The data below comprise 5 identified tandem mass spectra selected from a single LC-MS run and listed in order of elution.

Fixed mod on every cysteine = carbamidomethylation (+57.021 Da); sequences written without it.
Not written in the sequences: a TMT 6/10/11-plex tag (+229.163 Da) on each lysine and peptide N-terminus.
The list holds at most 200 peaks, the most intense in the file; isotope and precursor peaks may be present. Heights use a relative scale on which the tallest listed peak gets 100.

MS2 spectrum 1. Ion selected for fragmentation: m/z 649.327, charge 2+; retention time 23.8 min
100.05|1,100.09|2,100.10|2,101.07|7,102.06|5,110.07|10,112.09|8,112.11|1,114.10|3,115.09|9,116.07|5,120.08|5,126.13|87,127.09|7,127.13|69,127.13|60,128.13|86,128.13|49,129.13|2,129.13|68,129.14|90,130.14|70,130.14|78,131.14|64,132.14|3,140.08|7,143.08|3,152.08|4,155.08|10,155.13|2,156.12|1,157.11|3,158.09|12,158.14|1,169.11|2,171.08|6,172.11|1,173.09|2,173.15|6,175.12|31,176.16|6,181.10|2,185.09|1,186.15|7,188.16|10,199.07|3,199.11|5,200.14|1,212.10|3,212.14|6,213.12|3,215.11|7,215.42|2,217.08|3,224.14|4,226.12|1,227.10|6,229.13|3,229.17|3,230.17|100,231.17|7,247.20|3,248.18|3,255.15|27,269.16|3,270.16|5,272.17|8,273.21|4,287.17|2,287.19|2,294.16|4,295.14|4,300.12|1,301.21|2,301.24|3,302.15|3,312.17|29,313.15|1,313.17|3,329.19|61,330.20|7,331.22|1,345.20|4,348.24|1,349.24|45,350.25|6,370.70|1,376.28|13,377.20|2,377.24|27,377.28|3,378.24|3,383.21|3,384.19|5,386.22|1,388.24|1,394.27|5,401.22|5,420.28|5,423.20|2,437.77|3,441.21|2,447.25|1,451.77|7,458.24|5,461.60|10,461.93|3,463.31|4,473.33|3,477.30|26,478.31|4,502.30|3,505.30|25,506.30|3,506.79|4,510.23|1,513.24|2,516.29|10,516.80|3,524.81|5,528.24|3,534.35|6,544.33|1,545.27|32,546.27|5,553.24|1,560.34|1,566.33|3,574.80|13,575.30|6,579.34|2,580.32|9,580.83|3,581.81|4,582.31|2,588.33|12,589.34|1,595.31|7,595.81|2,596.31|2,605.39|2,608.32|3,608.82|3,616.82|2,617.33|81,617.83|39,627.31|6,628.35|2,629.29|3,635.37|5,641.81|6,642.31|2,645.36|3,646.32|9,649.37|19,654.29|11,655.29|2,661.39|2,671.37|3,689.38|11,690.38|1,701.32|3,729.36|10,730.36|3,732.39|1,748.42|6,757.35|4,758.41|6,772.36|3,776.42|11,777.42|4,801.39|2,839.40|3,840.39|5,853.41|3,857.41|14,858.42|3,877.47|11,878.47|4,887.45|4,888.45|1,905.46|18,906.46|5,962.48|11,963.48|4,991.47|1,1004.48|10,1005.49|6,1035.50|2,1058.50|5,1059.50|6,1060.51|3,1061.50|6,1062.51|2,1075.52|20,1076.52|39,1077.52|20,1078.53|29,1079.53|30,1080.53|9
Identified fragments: 230.17 whole tag, 129.14 tag reporter, 126.13 tag reporter, 128.13 tag reporter, 617.33 prec-CH4SO++, 130.14 tag reporter, 130.14 tag reporter, 127.13 tag reporter, 129.13 tag reporter, 131.14 tag reporter, 329.19 y3, 127.13 tag reporter, 128.13 tag reporter, 349.24 a1, 617.83 prec-CH4SO++ M+1, 545.27 y5, 175.12 y1, 312.17 y3-NH3, 255.15 y2-NH3, 377.24 b1, 477.30 a2, 505.30 b2, 905.46 b6-CH4SO, 857.41 y8-CH4SO, 158.09 y1-NH3, 588.33 b3-CH4SO, 776.42 b5-CH4SO, 962.48 b7-CH4SO, 689.38 b4-CH4SO, 729.36 y7-CH4SO, 646.32 y6, 112.09 R-NH3 immonium, 272.17 y2, 101.07 Q immonium, 231.17 whole tag M+1, 330.20 y3 M+1, 350.25 a1 M+1, 546.27 y5 M+1, 102.06 E immonium, 458.24 y4, 906.46 b6-CH4SO M+1, 120.08 F immonium, 777.42 b5-CH4SO M+1, 963.48 b7-CH4SO M+1, 478.31 a2 M+1, 313.17 y3-NH3 M+1, 506.30 b2 M+1, 858.42 y8-CH4SO M+1, 528.24 y5-NH3, 629.29 y6-NH3, 378.24 b1 M+1, 132.14 tag reporter M+1, 730.36 y7-CH4SO M+1, 157.11 y1-H2O, 441.21 y4-NH3, 129.13 tag reporter, 589.34 b3-CH4SO M+1, 690.38 b4-CH4SO M+1
Peptide: FQM[+15.9949]TSEGPR 99%
Organism: Mus musculus

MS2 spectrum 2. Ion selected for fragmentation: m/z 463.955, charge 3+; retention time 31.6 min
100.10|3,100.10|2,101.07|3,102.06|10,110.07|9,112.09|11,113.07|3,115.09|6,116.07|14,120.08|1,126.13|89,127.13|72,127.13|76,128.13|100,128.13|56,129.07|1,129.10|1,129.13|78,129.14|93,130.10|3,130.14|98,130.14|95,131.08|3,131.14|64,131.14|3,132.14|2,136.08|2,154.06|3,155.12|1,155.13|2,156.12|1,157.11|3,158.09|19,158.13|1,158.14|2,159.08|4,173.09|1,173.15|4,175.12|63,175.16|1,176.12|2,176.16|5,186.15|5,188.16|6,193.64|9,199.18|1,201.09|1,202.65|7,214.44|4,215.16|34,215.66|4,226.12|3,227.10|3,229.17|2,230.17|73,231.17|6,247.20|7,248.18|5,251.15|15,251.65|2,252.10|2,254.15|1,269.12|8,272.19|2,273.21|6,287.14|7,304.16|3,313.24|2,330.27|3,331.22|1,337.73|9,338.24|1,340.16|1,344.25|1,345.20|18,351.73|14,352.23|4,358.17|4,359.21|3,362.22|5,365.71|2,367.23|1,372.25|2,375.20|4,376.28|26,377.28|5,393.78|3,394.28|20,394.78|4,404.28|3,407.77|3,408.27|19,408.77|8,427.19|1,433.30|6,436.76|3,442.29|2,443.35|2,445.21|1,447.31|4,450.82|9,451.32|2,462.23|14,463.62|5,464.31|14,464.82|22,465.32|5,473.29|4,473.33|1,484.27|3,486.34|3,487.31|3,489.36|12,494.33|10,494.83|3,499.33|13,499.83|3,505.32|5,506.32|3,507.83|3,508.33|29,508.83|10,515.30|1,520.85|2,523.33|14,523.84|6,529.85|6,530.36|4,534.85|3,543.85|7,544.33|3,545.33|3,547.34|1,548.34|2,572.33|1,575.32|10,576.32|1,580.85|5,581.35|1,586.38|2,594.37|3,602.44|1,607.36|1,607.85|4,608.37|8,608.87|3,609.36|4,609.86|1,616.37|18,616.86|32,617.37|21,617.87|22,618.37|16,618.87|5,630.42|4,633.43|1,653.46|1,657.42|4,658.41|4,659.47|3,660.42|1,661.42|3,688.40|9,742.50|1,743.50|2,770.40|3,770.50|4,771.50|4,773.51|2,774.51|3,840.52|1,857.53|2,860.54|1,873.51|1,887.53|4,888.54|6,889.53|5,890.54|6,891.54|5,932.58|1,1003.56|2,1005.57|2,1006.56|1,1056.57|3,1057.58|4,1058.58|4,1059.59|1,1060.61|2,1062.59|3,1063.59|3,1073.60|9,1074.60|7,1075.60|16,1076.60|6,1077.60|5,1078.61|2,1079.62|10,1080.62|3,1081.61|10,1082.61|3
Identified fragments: 128.13 tag reporter, 130.14 tag reporter, 130.14 tag reporter, 129.14 tag reporter, 126.13 tag reporter, 129.13 tag reporter, 127.13 tag reporter, 230.17 whole tag, 127.13 tag reporter, 131.14 tag reporter, 175.12 y1, 128.13 tag reporter, 508.33 b5++, 408.27 b3++, 158.09 y1-NH3, 345.20 b1, 351.73 b2++, 462.23 y4, 523.33 y7++, 499.33 b5-H2O++, 112.09 R-NH3 immonium, 102.06 E immonium, 575.32 y5, 508.83 b5++ M+1, 688.40 y6, 608.37 b7++, 408.77 b3++ M+1, 543.85 b6++, 287.14 y2-NH3, 523.84 y7++ M+1, 231.17 whole tag M+1, 375.20 y3, 358.17 y3-NH3, 352.23 b2++ M+1, 499.83 b5-H2O++ M+1, 608.87 b7++ M+1, 534.85 b6-H2O++, 157.11 y1-H2O, 304.16 y2, 131.14 tag reporter, 132.14 tag reporter M+1, 176.12 y1 M+1, 445.21 y4-NH3, 576.32 y5 M+1
Peptide: DKLLSAER 99%
Organism: Mus musculus

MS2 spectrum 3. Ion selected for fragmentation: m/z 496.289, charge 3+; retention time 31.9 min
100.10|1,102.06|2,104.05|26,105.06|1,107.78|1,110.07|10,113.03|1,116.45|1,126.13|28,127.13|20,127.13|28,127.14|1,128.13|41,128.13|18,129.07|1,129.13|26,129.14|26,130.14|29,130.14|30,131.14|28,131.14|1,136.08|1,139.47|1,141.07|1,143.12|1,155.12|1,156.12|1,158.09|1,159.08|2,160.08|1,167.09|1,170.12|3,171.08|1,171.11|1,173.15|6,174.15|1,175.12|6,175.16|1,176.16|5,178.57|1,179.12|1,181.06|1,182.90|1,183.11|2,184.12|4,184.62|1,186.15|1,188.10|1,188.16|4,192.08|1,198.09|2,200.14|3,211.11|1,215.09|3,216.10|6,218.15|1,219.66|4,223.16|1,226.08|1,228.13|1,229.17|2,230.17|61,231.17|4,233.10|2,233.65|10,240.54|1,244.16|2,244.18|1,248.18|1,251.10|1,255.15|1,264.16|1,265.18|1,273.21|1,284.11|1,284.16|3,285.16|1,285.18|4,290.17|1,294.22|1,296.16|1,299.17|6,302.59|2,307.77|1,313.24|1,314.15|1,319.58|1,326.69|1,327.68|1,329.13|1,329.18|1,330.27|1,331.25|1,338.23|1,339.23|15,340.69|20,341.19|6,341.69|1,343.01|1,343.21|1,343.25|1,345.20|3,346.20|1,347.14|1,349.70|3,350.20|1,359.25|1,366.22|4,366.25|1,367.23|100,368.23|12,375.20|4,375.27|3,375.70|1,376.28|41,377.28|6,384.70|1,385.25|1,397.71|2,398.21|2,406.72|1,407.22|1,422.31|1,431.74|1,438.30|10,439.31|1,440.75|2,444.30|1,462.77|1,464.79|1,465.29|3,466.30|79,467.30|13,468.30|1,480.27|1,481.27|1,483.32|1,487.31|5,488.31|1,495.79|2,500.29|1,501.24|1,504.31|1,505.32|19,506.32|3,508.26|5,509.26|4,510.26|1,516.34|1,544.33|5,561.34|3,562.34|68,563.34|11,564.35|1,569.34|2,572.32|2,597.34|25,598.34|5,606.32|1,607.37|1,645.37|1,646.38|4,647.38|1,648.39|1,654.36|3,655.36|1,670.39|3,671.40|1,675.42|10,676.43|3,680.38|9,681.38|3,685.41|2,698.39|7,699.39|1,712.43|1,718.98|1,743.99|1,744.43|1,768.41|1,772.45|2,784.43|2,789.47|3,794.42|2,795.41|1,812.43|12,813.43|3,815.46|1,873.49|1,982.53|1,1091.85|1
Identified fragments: 367.23 b1, 466.30 b2, 562.34 y3, 230.17 whole tag, 376.28 y1, 128.13 tag reporter, 130.14 tag reporter, 130.14 tag reporter, 131.14 tag reporter, 127.13 tag reporter, 126.13 tag reporter, 129.14 tag reporter, 104.05 M immonium, 129.13 tag reporter, 597.34 b3, 127.13 tag reporter, 340.69 b4-H2O++, 505.32 y2, 128.13 tag reporter, 339.23 a1, 467.30 b2 M+1, 812.43 b5, 368.23 b1 M+1, 563.34 y3 M+1, 110.07 H immonium, 233.65 b2++, 438.30 a2, 675.42 y4, 680.38 b4-H2O, 698.39 b4, 216.10 TN internal, 299.17 b3++, 377.28 y1 M+1, 341.19 b4-H2O++ M+1, 487.31 y2-H2O, 598.34 b3 M+1, 544.33 y3-H2O, 184.12 b1++, 231.17 whole tag M+1, 200.14 NL-CO internal, 789.47 y5, 506.32 y2 M+1, 349.70 b4++, 681.38 b4-H2O M+1, 670.39 a4, 813.43 b5 M+1, 215.09 MT-H2O internal, 676.43 y4 M+1, 794.42 b5-H2O, 569.34 a3, 233.10 MT internal, 398.21 b5-NH3++, 102.06 E immonium, 198.09 TN-H2O internal, 784.43 a5, 772.45 y5-NH3, 397.71 b5-H2O++, 244.16 y2-H2O++, 228.13 NL internal, 127.14 tag reporter, 341.69 b4-H2O++ M+2, 406.72 b5++, 347.14 MTN internal, 439.31 a2 M+1, 873.49 y6-NH3, 143.12 LG-CO internal, 795.41 b5-NH3, 350.20 b4++ M+1, 131.14 tag reporter, 488.31 y2-H2O M+1, 329.13 MTN-H2O internal, 407.22 b5++ M+1, 184.62 b1++ M+1, 982.53 b7, 699.39 b4 M+1, 671.40 a4 M+1, 188.10 TN-CO internal, 468.30 b2 M+2, 564.35 y3 M+2, 290.17 b3-H2O++, 105.06 M immonium M+1, 171.11 LG internal, 359.25 y1-NH3, 329.18 TNL internal, 285.16 NLG internal
Peptide: HVMTNLGEK 99%

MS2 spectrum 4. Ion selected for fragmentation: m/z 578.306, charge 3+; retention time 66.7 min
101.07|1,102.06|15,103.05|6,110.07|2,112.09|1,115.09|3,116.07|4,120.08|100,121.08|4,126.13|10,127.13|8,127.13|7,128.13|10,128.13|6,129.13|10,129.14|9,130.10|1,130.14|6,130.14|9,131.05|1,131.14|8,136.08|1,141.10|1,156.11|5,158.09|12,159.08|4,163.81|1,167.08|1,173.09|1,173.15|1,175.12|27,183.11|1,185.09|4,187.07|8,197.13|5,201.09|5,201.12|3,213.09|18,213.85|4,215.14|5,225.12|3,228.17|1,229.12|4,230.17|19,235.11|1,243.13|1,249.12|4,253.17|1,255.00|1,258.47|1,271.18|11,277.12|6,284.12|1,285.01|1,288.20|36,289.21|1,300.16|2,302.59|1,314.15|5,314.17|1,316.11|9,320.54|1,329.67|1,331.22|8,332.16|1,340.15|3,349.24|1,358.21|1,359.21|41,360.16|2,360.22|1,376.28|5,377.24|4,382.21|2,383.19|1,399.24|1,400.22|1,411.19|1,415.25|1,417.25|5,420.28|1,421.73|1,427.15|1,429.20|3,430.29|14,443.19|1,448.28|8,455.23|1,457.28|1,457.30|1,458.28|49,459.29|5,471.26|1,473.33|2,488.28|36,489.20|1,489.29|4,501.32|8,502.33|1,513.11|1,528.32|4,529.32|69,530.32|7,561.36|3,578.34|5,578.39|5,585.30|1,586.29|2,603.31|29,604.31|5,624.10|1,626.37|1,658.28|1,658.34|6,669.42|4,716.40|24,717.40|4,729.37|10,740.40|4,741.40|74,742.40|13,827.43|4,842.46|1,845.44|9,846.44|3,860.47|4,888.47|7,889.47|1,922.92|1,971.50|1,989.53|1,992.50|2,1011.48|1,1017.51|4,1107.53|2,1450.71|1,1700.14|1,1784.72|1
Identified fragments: 120.08 F immonium, 741.40 b5, 529.32 b3, 458.28 b2, 359.21 b1, 288.20 y2, 488.28 y4, 603.31 y5, 175.12 y1, 716.40 y6, 230.17 whole tag, 213.09 PD internal, 102.06 E immonium, 430.29 a2, 742.40 b5 M+1, 158.09 y1-NH3, 271.18 y2-NH3, 126.13 tag reporter, 128.13 tag reporter, 129.13 tag reporter, 129.14 tag reporter, 130.14 tag reporter, 845.44 y7, 316.11 DAE internal, 501.32 a3, 331.22 a1, 187.07 DA internal, 131.14 tag reporter, 127.13 tag reporter, 530.32 b3 M+1, 888.47 b6, 127.13 tag reporter, 130.14 tag reporter, 277.12 FE internal, 128.13 tag reporter, 459.29 b2 M+1, 417.25 y3, 201.09 AE internal, 604.31 y5 M+1, 215.14 EL-CO internal, 159.08 DA-CO internal, 827.43 y7-H2O, 860.47 a6, 185.09 PD-CO internal, 121.08 F immonium M+1, 229.12 LD internal, 1017.51 b7, 249.12 FE-CO internal, 717.40 y6 M+1, 489.29 y4 M+1, 201.12 LD-CO internal, 846.44 y7 M+1, 429.20 ELDA internal, 225.12 EL-H2O internal, 300.16 LDA internal, 360.16 PDF internal, 586.29 y5-NH3, 992.50 y8, 1107.53 y9, 289.21 y2 M+1, 471.26 y4-NH3, 889.47 b6 M+1, 243.13 EL internal, 173.09 AE-CO internal, 112.09 R-NH3 immonium, 360.22 b1 M+1, 383.19 VAPD internal, 314.17 AEL internal, 489.20 PDFE internal, 399.24 y3-H2O, 585.30 y5-H2O, 626.37 b4, 502.33 a3 M+1, 400.22 y3-NH3, 284.12 APD internal
Peptide: EVAPDFELDAELR 99%
Organism: Mus musculus

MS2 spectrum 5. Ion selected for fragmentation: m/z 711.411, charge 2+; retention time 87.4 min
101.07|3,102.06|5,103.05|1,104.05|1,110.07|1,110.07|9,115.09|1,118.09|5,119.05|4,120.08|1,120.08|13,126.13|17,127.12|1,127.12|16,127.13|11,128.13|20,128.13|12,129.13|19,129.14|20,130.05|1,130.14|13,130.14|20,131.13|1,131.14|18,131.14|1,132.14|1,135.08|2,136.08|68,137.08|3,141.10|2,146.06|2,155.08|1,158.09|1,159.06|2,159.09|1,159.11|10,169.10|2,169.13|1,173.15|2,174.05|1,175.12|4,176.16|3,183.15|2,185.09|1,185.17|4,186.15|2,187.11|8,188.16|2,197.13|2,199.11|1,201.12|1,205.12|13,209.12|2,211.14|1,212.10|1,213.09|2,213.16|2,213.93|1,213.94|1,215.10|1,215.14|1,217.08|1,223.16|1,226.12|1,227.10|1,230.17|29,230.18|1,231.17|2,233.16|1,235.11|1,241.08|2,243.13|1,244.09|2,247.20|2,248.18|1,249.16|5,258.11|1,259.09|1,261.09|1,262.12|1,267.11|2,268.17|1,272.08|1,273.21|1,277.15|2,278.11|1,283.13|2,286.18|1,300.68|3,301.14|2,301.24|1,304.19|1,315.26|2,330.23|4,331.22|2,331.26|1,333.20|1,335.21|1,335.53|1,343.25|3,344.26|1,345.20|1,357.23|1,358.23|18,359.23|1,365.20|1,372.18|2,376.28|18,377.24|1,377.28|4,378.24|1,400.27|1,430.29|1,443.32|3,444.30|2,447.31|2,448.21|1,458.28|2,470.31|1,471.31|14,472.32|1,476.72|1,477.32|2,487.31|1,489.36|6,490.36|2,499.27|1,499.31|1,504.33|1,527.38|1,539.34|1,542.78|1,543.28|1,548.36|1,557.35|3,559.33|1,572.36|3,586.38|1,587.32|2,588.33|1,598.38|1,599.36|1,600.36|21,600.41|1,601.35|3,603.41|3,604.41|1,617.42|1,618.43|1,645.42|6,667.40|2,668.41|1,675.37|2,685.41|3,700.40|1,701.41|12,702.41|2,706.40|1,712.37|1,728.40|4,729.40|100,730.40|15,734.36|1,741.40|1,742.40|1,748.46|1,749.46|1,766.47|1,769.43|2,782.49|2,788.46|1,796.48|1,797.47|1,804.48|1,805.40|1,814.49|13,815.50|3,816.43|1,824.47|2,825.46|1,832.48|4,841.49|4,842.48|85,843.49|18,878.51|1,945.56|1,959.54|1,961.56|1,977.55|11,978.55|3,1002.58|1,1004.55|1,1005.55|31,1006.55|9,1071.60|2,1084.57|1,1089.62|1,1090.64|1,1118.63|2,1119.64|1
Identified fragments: 729.40 b4, 842.48 b5, 136.08 Y immonium, 1005.55 b6, 230.17 whole tag, 600.36 b3, 128.13 tag reporter, 130.14 tag reporter, 129.14 tag reporter, 129.13 tag reporter, 358.23 b1, 131.14 tag reporter, 843.49 b5 M+1, 126.13 tag reporter, 127.12 tag reporter, 730.40 b4 M+1, 471.31 b2, 130.14 tag reporter, 205.12 y2, 814.49 a5, 701.41 a4, 128.13 tag reporter, 977.55 a6, 127.13 tag reporter, 1006.55 b6 M+1, 187.11 y2-H2O, 118.09 y1, 102.06 E immonium, 249.16 LY-CO internal, 330.23 a1, 185.17 LV-CO internal, 978.55 a6 M+1, 815.50 a5 M+1, 443.32 a2, 601.35 b3 M+1, 137.08 Y immonium M+1, 101.07 Q immonium, 572.36 a3, 231.17 whole tag M+1, 277.15 LY internal, 824.47 b5-H2O, 1118.63 b7, 372.18 IEE internal, 241.08 EE-H2O internal, 213.16 LV internal, 702.41 a4 M+1, 131.14 tag reporter, 825.46 b5-NH3, 259.09 EE internal, 127.12 tag reporter, 131.13 tag reporter, 215.14 IE-CO internal, 243.13 IE internal, 359.23 b1 M+1, 1090.64 a7, 286.18 y3-H2O, 304.19 y3, 1119.64 b7 M+1, 472.32 b2 M+1, 132.14 tag reporter M+1
Peptide: QIEELYLVSV 99%
Organism: Mus musculus
Likely interfering peptide: TPIGSFLGSLASQPATK [z=3] - 376.28 y1, 477.32 y2, 548.36 y3, 598.38 b4, 645.42 y4, 685.41 b5, 832.48 b6, 945.56 b7, 1002.58 b8, 1089.62 b9

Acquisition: The sample was obtained from Mus musculus. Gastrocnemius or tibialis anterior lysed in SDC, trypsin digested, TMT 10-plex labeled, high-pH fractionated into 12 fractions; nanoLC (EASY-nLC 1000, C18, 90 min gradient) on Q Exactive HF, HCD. The sample: material: skeletal muscle. For digestion, trypsin was used. Acquisition was done on Q Exactive HF.